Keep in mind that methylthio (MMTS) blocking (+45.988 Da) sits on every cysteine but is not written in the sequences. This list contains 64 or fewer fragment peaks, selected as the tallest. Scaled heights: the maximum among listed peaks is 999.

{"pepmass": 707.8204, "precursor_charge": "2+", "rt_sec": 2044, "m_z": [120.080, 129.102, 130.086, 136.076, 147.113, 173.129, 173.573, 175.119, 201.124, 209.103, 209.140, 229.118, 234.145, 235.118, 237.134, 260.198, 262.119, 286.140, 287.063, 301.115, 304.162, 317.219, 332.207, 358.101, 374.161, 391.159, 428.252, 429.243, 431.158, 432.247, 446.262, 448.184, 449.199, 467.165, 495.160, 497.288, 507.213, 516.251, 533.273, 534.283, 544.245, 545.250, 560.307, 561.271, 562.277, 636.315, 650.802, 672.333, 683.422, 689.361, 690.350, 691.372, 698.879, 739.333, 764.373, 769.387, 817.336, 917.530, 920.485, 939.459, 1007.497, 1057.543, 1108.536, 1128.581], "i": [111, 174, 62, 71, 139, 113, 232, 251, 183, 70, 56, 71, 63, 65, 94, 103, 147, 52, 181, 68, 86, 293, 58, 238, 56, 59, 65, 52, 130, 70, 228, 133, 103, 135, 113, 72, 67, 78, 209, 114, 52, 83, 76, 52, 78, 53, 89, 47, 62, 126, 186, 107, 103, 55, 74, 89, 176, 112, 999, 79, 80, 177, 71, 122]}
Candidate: CHAHPTLSEAFR
Probability: 0.70
Precursor neutral mass: 1413.626 Da
Annotation: y1 = 175.12 | y8 = 920.49 | y9 = 1057.54 | y10 = 1128.58 | b2 = 287.06 | b3 = 358.10 | b4 = 495.16 | a4 = 467.17 | imm(F) = 120.08

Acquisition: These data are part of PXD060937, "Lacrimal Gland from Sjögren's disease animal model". The sample was taken from Mus musculus. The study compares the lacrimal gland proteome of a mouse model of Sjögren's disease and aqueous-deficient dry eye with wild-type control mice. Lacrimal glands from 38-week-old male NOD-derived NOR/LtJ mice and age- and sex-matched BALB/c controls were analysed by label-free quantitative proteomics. Conditions of this sample: material: lacrimal gland; strain: BALB/c; health: healthy control; time: 38 weeks of age; extract: urea lysate, S-Trap tryptic digest. The protease here was trypsin. The instrument was Orbitrap Fusion ETD, and the fragmentation method was HCD.